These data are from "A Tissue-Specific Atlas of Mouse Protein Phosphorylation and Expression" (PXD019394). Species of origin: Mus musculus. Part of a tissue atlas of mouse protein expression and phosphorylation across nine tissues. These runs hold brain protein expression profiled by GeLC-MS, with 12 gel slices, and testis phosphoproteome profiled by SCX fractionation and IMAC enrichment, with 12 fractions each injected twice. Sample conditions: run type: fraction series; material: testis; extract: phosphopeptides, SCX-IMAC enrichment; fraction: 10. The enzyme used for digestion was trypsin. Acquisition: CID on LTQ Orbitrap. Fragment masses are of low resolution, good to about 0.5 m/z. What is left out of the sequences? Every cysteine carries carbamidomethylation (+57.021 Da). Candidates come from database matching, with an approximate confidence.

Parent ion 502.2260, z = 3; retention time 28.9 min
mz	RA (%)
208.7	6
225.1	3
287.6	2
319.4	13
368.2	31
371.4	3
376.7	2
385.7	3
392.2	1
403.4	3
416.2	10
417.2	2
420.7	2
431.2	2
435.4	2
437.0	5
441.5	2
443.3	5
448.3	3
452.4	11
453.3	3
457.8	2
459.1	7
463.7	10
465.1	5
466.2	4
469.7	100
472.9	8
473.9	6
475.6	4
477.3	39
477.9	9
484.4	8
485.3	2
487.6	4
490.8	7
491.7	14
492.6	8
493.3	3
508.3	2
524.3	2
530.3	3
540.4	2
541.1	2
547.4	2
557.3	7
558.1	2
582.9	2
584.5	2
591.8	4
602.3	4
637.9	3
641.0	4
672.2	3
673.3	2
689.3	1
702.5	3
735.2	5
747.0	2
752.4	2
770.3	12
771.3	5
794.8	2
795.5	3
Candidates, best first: {"SHS(ph)PLPAPPS(ph)KAR": "probable, 95%"}
Formula: C59H99N19O23P2
Matched intensity: 44%
Bonds covered: 4 of 12
Protein match: Serine/arginine-rich splicing factor 6 (Srsf6, Q3TWW8)
Organism: Mus musculus
Order taken from the database: S1-H2, S3-L5, P6-A7, S10-R13
Assignments:
- y(4)+, 541.1
- y(6)+, 735.2
- y(6)++, 368.2
- y(8)++, 452.4
- b(2)+, 225.1
- b(5)+, 602.3
- b(7)+, 770.3
- y(5)-H3PO4+, 540.4
- y(6)-H3PO4++, 319.4
- prec-H3PO4+++, 469.7
- b(7)+ 13C, 771.3